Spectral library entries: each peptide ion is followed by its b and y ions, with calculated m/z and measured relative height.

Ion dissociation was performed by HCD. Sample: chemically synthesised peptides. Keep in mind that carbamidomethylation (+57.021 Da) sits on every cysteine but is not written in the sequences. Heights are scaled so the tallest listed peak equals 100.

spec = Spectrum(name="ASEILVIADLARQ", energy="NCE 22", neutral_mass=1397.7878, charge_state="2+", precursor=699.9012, m_z=np.array([147.08,159.08,288.12,303.18,374.21,401.20,487.30,514.29,602.33,613.36,626.87,673.36,726.44,786.45,797.48,885.52,912.50,998.60,1025.59,1096.62,1111.68,1252.73]), intensity=np.array([34.0,3.0,26.0,33.0,24.0,52.0,16.0,53.0,50.0,66.0,28.0,86.0,26.0,100.0,19.0,79.0,10.0,46.0,5.0,10.0,6.0,27.0]), assignment=["y1+","b2+","b3+","y2+","y3+","b4+","y4+","b5+","y5+","b6+","b12++","y6+","b7+","y7+","b8+","y8+","b9+","y9+","b10+","b11+","y10+","b12+"])

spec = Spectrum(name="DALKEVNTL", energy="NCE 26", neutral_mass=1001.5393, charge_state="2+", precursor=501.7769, m_z=np.array([132.10,187.07,233.15,300.16,347.19,385.71,408.74,428.25,436.23,557.29,656.36,703.40,770.40,816.48,871.45]), intensity=np.array([76.0,72.0,100.0,20.0,10.0,21.0,6.0,9.0,39.0,31.0,77.0,40.0,94.0,44.0,49.0]), assignment=["y1+","b2+","y2+","b3+","y3+","b7++","y7++","b4+","b8++","b5+","b6+","y6+","b7+","y7+","b8+"])

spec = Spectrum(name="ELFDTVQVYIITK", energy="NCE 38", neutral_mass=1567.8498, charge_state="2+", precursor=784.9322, m_z=np.array([147.11,243.13,248.16,361.24,474.33,606.28,637.39,736.46,864.52,963.59,1064.64,1179.66,1326.73]), intensity=np.array([34.0,76.0,100.0,74.0,50.0,4.0,65.0,30.0,42.0,19.0,15.0,16.0,6.0]), assignment=["y1+","b2+","y2+","y3+","y4+","b5+","y5+","y6+","y7+","y8+","y9+","y10+","y11+"])

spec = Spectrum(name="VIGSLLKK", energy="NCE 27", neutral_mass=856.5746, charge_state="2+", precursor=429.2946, m_z=np.array([147.11,213.16,270.18,275.21,323.22,379.76,388.29,501.38,588.41,645.43,758.51]), intensity=np.array([3.0,18.0,1.0,5.0,1.0,12.0,2.0,2.0,3.0,100.0,17.0]), assignment=["y1+","b2+","b3+","y2+","y6++","y7++","y3+","y4+","y5+","y6+","y7+"])

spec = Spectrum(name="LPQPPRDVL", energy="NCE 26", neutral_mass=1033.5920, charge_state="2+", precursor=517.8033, m_z=np.array([132.10,211.14,339.20,348.71,402.72,412.73,452.26,461.26,599.35,696.40,824.46,903.50,921.52]), intensity=np.array([4.0,10.0,13.0,4.0,2.0,2.0,5.0,87.0,5.0,100.0,24.0,2.0,5.0]), assignment=["y1+","b2+","b3+","y6++","b7++","y7++","b8++","y8++","y5+","y6+","y7+","b8+","y8+"])

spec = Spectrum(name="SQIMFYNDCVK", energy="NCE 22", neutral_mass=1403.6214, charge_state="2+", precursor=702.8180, m_z=np.array([147.11,216.10,246.18,329.18,406.21,460.22,473.21,521.24,538.73,595.27,607.29,635.28,770.35,798.35,884.40,945.41,1076.45,1189.54,1258.52]), intensity=np.array([7.0,100.0,1.0,64.0,3.0,17.0,1.0,5.0,2.0,13.0,11.0,16.0,3.0,43.0,1.0,64.0,79.0,51.0,2.0]), assignment=["y1+","b2+","y2+","b3+","y3+","b4+","y7++","y4+","y8++","y9++","b5+","y5+","b6+","y6+","b7+","y7+","y8+","y9+","b10+"])

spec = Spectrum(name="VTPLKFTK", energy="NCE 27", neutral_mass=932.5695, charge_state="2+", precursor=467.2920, m_z=np.array([147.11,201.12,367.23,395.23,417.76,523.32,636.41,733.46,834.51]), intensity=np.array([1.0,27.0,100.0,3.0,15.0,5.0,4.0,69.0,3.0]), assignment=["y1+","b2+","y6++","y3+","y7++","y4+","y5+","y6+","y7+"])

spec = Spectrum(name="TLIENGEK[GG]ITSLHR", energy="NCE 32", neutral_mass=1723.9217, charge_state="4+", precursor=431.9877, m_z=np.array([156.59,175.12,215.14,256.65,307.17,312.18,328.22,363.72,425.26,457.27,484.79,512.29,549.31,577.82,613.34,628.33,634.84,699.36,726.43,757.37,968.56,1097.61,1154.63]), intensity=np.array([3.0,24.0,63.0,3.0,6.0,25.0,5.0,2.0,15.0,3.0,12.0,50.0,5.0,22.0,100.0,2.0,16.0,10.0,43.0,2.0,12.0,2.0,5.0]), assignment=["y2++","y1+","b2+","y4++","y5++","y2+","b3+","y6++","y3+","b4+","y7++","y4+","y8++","y9++","y5+","b6+","y10++","y11++","y6+","b7+","y7+","y8+","y9+"])

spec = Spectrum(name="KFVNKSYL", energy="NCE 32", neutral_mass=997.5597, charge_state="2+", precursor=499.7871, m_z=np.array([132.10,276.17,295.17,352.71,375.24,434.24,489.28,510.29,617.38,624.34,704.41,723.40,867.47,870.47]), intensity=np.array([88.9,33.3,55.5,11.1,27.8,27.8,50.0,55.5,44.4,50.0,16.7,100.0,16.7,83.3]), assignment=["y1+","b2+","y2+","b6++","b3+","b7++","b4+","y4+","b5+","y5+","b6+","y6+","b7+","y7+"])

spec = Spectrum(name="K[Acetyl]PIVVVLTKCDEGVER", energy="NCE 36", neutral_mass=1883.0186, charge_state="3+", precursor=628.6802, m_z=np.array([175.12,268.17,304.16,381.25,460.25,480.32,496.73,547.25,579.39,589.29,603.79,653.33,678.45,702.86,704.32,752.40,791.54,808.94,857.46,864.35,992.45,1093.49,1206.58,1305.65,1404.72,1503.78]), intensity=np.array([35.0,25.0,6.0,49.0,32.0,21.0,18.0,17.0,20.0,56.0,21.0,25.0,17.0,20.0,31.0,27.0,2.0,14.0,15.0,100.0,43.0,72.0,48.0,36.0,14.0,8.0]), assignment=["y1+","b2+","y2+","b3+","y4+","b4+","y8++","y9++","b5+","y5+","y10++","y11++","b6+","y12++","y6+","y13++","b7+","y14++","y15++","y7+","y8+","y9+","y10+","y11+","y12+","y13+"])

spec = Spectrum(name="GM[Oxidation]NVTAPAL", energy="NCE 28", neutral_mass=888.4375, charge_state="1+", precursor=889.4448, m_z=np.array([203.14,205.06,300.19,319.11,371.23,418.18,472.28,519.22,590.26,685.39,687.31,758.35]), intensity=np.array([2.0,8.0,62.0,25.0,26.0,30.0,7.0,15.0,100.0,1.0,3.0,7.0]), assignment=["y2+","b2+","y3+","b3+","y4+","b4+","y5+","b5+","b6+","y7+","b7+","b8+"])